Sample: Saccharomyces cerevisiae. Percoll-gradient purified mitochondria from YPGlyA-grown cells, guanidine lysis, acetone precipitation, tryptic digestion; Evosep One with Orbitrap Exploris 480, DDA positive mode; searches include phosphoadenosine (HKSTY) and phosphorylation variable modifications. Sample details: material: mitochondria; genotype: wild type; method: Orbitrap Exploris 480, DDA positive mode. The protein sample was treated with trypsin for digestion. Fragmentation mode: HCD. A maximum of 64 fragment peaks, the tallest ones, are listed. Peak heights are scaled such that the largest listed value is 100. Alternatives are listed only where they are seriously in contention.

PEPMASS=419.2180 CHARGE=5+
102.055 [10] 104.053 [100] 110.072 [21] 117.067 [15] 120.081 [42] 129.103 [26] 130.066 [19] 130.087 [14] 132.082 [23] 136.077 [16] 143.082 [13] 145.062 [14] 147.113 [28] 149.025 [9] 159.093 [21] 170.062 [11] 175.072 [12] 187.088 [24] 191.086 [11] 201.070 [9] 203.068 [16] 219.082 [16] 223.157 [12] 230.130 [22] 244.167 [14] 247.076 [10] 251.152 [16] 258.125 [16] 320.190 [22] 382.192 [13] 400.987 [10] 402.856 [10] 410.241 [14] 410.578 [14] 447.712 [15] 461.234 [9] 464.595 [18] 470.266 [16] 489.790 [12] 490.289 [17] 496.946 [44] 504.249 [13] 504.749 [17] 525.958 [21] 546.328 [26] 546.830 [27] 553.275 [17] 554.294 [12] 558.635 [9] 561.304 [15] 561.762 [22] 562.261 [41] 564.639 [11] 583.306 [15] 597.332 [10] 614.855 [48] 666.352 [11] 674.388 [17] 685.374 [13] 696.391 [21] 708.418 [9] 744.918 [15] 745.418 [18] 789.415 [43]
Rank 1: AWSGDSPYHLNRPPKNPR
P(correct): 99%
Molecular formula: C93H138N30O26 | Calculated monoisotopic mass: 2091.0399 Da | Explained intensity: 33% | Bond coverage: 9 of 17 | Precursor neutral mass: 2091.054 Da
Fragment ions:
102.055 [10] [?] 104.053 [100] [?] 110.072 [21] [immonium H] 117.067 [15] [?] 120.081 [42] [?] 129.103 [26] [?] 130.066 [19] [?] 130.087 [14] [?] 132.082 [23] [?] 136.077 [16] [immonium Y] 143.082 [13] [?] 145.062 [14] [?] 147.113 [28] [?] 149.025 [9] [?] 159.093 [21] [immonium W] 170.062 [11] [?] 175.072 [12] [?] 187.088 [24] [?] 191.086 [11] [?] 201.070 [9] [?] 203.068 [16] [?] 219.082 [16] [?] 223.157 [12] [?] 230.130 [22] [a2] 244.167 [14] [?] 247.076 [10] [?] 251.152 [16] [?] 258.125 [16] [b2] 320.190 [22] [?] 382.192 [13] [?] 400.987 [10] [?] 402.856 [10] [?] 410.241 [14] [y10+++] 410.578 [14] [y10+++ iso1] 447.712 [15] [?] 461.234 [9] [?] 464.595 [18] [y11+++] 470.266 [16] [?] 489.790 [12] [y8++] 490.289 [17] [?] 496.946 [44] [y12+++] 504.249 [13] [?] 504.749 [17] [?] 525.958 [21] [y13+++] 546.328 [26] [y9++] 546.830 [27] [y9++ iso1] 553.275 [17] [?] 554.294 [12] [?] 558.635 [9] [?] 561.304 [15] [?] 561.762 [22] [?] 562.261 [41] [?] 564.639 [11] [?] 583.306 [15] [y15+++] 597.332 [10] [?] 614.855 [48] [y10++] 666.352 [11] [?] 674.388 [17] [?] 685.374 [13] [?] 696.391 [21] [y11++] 708.418 [9] [y6] 744.918 [15] [y12++] 745.418 [18] [y12++ iso1] 789.415 [43] [?]